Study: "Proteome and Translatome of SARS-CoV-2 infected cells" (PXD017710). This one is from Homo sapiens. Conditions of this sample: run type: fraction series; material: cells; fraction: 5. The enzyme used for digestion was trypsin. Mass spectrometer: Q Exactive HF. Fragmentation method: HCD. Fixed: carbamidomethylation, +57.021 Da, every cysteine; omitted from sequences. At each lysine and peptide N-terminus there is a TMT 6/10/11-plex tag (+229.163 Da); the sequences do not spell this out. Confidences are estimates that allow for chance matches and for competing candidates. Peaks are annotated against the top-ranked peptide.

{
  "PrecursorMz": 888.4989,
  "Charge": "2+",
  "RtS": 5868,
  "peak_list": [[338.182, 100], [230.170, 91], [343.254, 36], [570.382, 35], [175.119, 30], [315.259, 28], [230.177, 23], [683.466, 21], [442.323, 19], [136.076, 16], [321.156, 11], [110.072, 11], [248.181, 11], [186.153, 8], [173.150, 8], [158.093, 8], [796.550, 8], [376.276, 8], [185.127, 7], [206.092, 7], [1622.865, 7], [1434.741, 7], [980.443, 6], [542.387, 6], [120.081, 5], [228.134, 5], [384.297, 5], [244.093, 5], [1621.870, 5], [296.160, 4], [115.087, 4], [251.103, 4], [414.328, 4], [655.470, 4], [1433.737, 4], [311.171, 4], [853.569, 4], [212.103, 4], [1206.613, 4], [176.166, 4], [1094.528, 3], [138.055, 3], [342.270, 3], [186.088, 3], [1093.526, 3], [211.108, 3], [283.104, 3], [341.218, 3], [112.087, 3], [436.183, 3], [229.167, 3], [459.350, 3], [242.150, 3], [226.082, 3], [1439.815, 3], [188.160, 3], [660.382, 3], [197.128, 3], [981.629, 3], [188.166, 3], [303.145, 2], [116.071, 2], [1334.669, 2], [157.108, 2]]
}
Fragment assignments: 175.119 y1+ +R; 338.182 y2+ +Y; 980.443 y8+; 1093.526 y9+ +L; 1206.613 y10+ +L; 1334.669 y11+ +Q; 1433.737 y12+ +V; 343.254 b1+ +I; 442.323 b2+ +V; 570.382 b3+ +Q; 683.466 b4+ +L; 796.550 b5+ +L; 853.569 b6+ +G; 981.629 b7+ +Q; 157.108 y1-H2O+; 158.093 y1-NH3+; 321.156 y2-NH3+; 436.183 y3-NH3+; 315.259 a1+; 414.328 a2+; 542.387 a3+; 655.470 a4+; 186.088 internal-GQ; 226.082 internal-NE-H2O; 228.134 internal-VQ; 242.150 internal-QL; 244.093 internal-NE; 341.218 internal-VQL; 112.087 immonium R-NH3; 136.076 immonium Y; 230.170 intact tag; 1094.528 y9+ isotope
Best hit: IVQLLGQNEVDYR
Conf.: secure, 99%
Calculated monoisotopic mass: 1774.9780 Da
Mass error: +2.9 ppm
Share of listed intensity explained: 73%
Taxon: Homo sapiens
Neutral mass: 1774.983 Da
Stretches of unproven order: N8-D11